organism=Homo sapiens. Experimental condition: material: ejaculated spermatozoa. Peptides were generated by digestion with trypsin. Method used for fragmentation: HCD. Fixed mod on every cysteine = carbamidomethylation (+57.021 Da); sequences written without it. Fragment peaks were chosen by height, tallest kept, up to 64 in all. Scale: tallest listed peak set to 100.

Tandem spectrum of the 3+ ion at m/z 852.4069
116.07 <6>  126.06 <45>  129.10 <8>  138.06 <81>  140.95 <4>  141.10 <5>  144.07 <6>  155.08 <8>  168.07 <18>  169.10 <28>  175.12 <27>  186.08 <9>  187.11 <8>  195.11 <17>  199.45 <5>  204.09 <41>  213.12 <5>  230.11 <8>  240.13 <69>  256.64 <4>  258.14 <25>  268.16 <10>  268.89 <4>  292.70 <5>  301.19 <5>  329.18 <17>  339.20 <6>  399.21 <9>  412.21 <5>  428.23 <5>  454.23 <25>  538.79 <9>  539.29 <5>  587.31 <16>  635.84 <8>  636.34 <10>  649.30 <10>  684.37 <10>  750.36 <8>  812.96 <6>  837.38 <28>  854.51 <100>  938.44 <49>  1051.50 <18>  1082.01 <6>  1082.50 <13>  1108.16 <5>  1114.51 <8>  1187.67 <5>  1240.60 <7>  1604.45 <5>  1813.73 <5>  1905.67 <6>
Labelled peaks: y1 +R at 175.12; y3 +SH at 399.21; y5 +SY at 649.30; y6 +T at 750.36; y7 +S at 837.38; y8 +T at 938.44; y9 +L at 1051.50; b2 +VS at 187.11; b3 +A at 258.14; b4 +A at 329.18; b2-H2O at 169.10; b3-H2O at 240.13; a4 at 301.19; internal SAA at 230.11; internal PGL at 268.16; internal APGL at 339.20; internal PGLAD at 454.23
Best candidate: VSAAPGLADQTTGM[Oxidation]STLTSTSYSHR
Estimated confidence: good, 90%
Molecular formula: C105H171N31O41S; Calculated mass: 2554.1969 Da; Bonds covered: 10 of 24; Organism: Homo sapiens; Measured neutral mass: 2554.199 Da